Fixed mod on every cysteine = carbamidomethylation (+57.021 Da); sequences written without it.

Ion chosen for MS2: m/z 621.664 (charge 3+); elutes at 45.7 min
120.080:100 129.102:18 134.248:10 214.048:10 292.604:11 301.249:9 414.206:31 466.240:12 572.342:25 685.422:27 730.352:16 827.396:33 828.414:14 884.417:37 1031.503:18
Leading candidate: KLTTQIFFGPTYYQR
Est. probability: 99%
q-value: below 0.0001 | From protein: DNA-directed RNA polymerase II subunit RPB2 (rpb-2, Q10578) | Taxon: Caenorhabditis elegans | Observed mass: 1861.970 Da | Residues the ladder does not order: K1-Q5, T11-Y12, Y13-R15
Assigned peaks: immonium F 120.08, y6++ 414.21, y3 466.24, b5 572.34, b6 685.42, y5 730.35, y6 827.40, y7 884.42, y8 1031.50

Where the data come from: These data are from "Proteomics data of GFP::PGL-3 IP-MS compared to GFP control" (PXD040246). This one is from Caenorhabditis elegans. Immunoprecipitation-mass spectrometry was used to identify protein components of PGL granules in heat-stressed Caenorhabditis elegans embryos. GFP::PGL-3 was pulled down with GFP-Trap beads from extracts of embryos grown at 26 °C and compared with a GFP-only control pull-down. The proteins had been digested by trypsin. How were the spectra acquired? On Orbitrap Exploris 480, using HCD.